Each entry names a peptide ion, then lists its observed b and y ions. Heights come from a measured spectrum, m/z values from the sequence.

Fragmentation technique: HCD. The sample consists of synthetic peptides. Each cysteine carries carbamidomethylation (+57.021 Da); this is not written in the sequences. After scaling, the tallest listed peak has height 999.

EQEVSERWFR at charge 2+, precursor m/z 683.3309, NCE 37
175.119 999 y1
258.108 518 b2
322.187 197 y2
387.151 271 b3
397.209 62 y5 2+
440.725 86 y6 2+
486.219 25 b4
490.259 579 y7 2+
508.267 370 y3
554.780 111 y8 2+
573.251 12 b5
618.810 518 y9 2+
664.368 86 y4
793.410 25 y5
858.395 136 b7
880.442 74 y6
979.511 37 y7
1044.474 49 b8
1108.553 49 y8
1191.543 99 b9

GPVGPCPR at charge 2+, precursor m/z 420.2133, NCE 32
155.081 430 b2
175.119 20 y1
254.150 50 b3
265.131 30 y4 2+
272.172 50 y2
293.642 20 y5 2+
311.171 50 b4
391.703 30 y7 2+
432.202 20 y3
529.255 320 y4
586.277 999 y5
685.345 400 y6

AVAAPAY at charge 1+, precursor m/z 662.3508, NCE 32
171.113 150 b2
182.081 30 y1
242.150 599 b3
253.118 110 y2
313.187 80 b4
350.171 999 y3
410.240 30 b5
421.208 100 y4

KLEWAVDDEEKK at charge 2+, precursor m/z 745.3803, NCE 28
147.113 432 y1
242.186 432 b2
275.208 756 y2
371.229 648 b3
404.250 243 y3
533.293 459 y4
557.308 324 b4
560.269 81 y9 2+
624.791 297 y10 2+
628.345 324 b5
648.320 540 y5
672.328 54 b11 2+
681.333 540 y11 2+
727.414 351 b6
763.347 621 y6
842.441 351 b7
862.415 702 y7
933.452 999 y8
957.468 351 b8
1086.510 216 b9
1119.532 945 y9
1215.553 567 b10
1248.574 945 y10
1343.648 189 b11
1361.658 405 y11

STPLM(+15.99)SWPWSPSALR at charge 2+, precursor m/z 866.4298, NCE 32
175.119 60 y1
189.087 10 b2
288.203 10 y2
399.224 20 b4
543.325 150 y5
546.259 20 b5
550.288 10 y9 2+
630.357 90 y6
772.390 30 y13 2+
816.436 60 y7
913.489 999 y8
1099.568 120 y9
1186.600 170 y10
1333.636 40 y11
1446.720 10 y12

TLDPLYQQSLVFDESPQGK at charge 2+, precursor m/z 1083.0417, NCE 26
147.113 20 y1
204.134 70 y2
215.139 50 b2
330.166 120 b3
332.193 20 y3
427.219 80 b4
429.246 380 y4
516.278 220 y5
540.303 170 b5
645.320 110 y6
703.366 300 b6
760.347 210 y7
813.394 70 y14 2+
831.425 180 b7
907.416 470 y8
918.462 999 y16 2+
959.483 110 b8
975.976 170 y17 2+
1006.484 280 y9
1046.515 50 b9
1119.568 130 y10
1159.599 40 b10
1206.600 270 y11
1258.668 60 b11
1334.659 200 y12
1405.736 20 b12
1462.717 240 y13
1625.781 120 y14
1738.865 10 y15
1835.917 20 y16

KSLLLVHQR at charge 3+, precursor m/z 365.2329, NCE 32
175.119 340 y1
216.134 20 b2
220.622 450 y3 2+
270.156 150 y4 2+
303.178 430 y2
326.698 130 y5 2+
329.218 50 b3
383.240 150 y6 2+
439.782 20 y7 2+
440.236 999 y3
442.302 100 b4
483.298 30 y8 2+
539.305 769 y4
555.386 40 b5
652.389 619 y5
765.473 350 y6

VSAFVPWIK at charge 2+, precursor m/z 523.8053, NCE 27
147.113 60 y1
187.108 500 b2
258.145 100 b3
260.197 40 y2
321.702 10 y5 2+
395.237 40 y6 2+
405.213 140 b4
430.755 30 y7 2+
446.276 30 y3
474.271 30 y8 2+
504.282 30 b5
543.329 999 y4
642.397 370 y5
789.466 519 y6
860.503 819 y7
947.535 629 y8

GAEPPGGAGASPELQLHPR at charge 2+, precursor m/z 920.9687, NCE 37
129.066 110 b2
175.119 70 y1
258.108 60 b3
272.172 310 y2
409.231 140 y3
522.315 80 y4
538.796 10 y9 2+
637.294 20 b8
650.373 80 y5
695.365 40 y14 2+
743.892 270 y15 2+
763.457 150 y6
765.353 20 b10
792.418 999 y16 2+
892.500 40 y7
989.553 639 y8
1076.585 340 y9
1147.622 140 y10
1204.643 380 y11
1275.680 100 y12
1332.702 140 y13
1389.723 280 y14
1486.776 500 y15
1583.829 50 y16

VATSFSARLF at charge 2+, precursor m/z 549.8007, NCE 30
166.086 70 y1
171.113 769 b2
272.160 200 b3
279.170 50 y2
359.193 30 b4
370.708 130 y6 2+
410.719 20 b8 2+
414.224 20 y7 2+
435.271 80 y3
464.748 70 y8 2+
506.309 230 y4
593.341 999 y5
740.409 929 y6
820.431 40 b8
827.441 779 y7
928.489 999 y8
933.515 20 b9
999.526 320 y9